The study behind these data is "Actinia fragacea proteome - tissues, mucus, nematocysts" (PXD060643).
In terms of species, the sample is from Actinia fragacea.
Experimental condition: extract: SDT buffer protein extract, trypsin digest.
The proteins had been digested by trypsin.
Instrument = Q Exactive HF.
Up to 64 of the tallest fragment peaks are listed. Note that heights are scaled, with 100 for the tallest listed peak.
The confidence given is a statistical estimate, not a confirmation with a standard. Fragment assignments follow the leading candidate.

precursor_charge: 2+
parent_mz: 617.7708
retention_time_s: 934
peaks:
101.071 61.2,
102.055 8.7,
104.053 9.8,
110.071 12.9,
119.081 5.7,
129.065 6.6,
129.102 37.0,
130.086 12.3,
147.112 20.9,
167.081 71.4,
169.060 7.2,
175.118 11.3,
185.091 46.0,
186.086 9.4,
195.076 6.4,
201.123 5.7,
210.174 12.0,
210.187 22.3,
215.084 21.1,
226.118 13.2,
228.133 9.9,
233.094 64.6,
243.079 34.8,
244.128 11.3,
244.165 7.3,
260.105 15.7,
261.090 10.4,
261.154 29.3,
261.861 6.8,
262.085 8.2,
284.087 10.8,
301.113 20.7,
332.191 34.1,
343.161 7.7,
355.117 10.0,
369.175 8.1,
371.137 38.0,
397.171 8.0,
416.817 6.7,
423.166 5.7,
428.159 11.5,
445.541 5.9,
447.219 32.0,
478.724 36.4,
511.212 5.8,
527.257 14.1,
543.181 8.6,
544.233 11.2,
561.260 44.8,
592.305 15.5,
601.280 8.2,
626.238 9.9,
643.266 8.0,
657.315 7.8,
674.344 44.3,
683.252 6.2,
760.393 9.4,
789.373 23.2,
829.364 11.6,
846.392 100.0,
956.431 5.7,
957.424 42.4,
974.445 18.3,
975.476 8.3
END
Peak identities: 147.112 (y1), 261.154 (y2), 332.191 (y3), 447.219 (y4), 561.260 (y5), 674.344 (y6), 789.373 (y7), 846.392 (y8), 974.445 (y9), 261.090 (b2), 129.102 (y1-H2O), 130.086 (y1-NH3), 244.128 (y2-NH3), 544.233 (y5-NH3), 657.315 (y6-NH3), 829.364 (y8-NH3), 956.431 (y9-H2O), 957.424 (y9-NH3), 478.724 (y9-H2O 2+), 243.079 (b2-H2O), 371.137 (b3-H2O), 428.159 (b4-H2O), 543.181 (b5-H2O), 102.055 (a1), 233.094 (a2), 186.086 (int(QG)), 228.133 (int(LN)), 260.105 (int(MQ)), 301.113 (int(QGD)), 343.161 (int(DLN)), 101.071 (imm Q), 104.053 (imm M)
Candidate: EMQGDLNDANK
Match confidence: 99%
Modifications: none | Calculated monoisotopic mass: 1233.5296 Da | Share of listed intensity explained: 67% | Bonds covered: 9 of 10 | Stretches of unproven order: E1-M2